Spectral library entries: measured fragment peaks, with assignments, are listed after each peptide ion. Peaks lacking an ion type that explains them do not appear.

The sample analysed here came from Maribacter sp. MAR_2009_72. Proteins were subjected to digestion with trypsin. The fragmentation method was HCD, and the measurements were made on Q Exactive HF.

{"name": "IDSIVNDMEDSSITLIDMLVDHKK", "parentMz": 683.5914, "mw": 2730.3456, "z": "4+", "ms2": [[201.123, 100, "a2"], [229.118, 46, "b2"], [298.140, 77, "b3-H2O"], [316.151, 79, "b3"], [412.264, 94, "y3"], [415.222, 34, "internal DSIV"], [429.234, 46, "b4"], [527.293, 37, "y4"], [528.304, 35, "b5"], [656.870, 49, "y11++"], [757.374, 76, "b7"], [857.958, 66, "y15++"], [870.489, 62, "y7"], [913.473, 33, "y16-H2O++"], [922.476, 73, "y16++"], [985.516, 99, "y8"], [1098.591, 83, "y9"], [1211.683, 39, "y10"], [1312.726, 77, "y11"]]}
Posterior probability: 99%